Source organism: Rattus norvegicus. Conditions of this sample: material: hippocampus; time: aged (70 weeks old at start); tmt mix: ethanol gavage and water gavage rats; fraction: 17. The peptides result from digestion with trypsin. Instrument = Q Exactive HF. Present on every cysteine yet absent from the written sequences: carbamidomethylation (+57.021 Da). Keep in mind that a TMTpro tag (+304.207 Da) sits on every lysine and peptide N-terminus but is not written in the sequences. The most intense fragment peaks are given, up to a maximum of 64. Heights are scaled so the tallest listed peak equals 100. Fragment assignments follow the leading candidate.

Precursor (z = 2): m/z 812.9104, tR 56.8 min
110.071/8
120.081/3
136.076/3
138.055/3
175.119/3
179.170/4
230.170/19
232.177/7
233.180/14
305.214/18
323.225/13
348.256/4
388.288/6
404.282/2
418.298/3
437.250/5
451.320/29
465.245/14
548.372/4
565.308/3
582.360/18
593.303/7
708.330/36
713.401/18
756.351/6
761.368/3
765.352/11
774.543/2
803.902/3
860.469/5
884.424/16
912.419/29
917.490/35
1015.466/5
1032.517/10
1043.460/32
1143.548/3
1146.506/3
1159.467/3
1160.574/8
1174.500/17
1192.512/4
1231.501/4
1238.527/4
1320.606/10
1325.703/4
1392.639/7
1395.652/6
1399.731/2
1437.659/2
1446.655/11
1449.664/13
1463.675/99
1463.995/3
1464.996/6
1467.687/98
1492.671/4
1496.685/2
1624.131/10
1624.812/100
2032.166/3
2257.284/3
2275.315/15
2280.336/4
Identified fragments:
* 451.320 = y1 +K
* 582.360 = y2 +M
* 713.401 = y3 +M
* 860.469 = y4 +F
* 917.490 = y5 +G
* 1032.517 = y6 +D
* 1160.574 = y7 +Q
* 465.245 = b1 +C
* 593.303 = b2 +Q
* 708.330 = b3 +D
* 765.352 = b4 +G
* 912.419 = b5 +F
* 1043.460 = b6 +M
* 1174.500 = b7 +M
* 1143.548 = y7-NH3
* 437.250 = a1
* 565.308 = a2
* 884.424 = a5
* 1015.466 = a6
* 1146.506 = a7
* 803.902 = precursor-H2O++
* 1624.812 = precursor
* 120.081 = imm. F
* 305.214 = intact tag
What it could be:
#1 CQDGFMMK: high
Elemental formula: C57[13C]14H115N13[15N]4O19S3
Monoisotopic mass: 1623.8068 Da
Bonds covered: 7 of 7
Measured neutral mass: 1623.806 Da
Residues the ladder does not order: none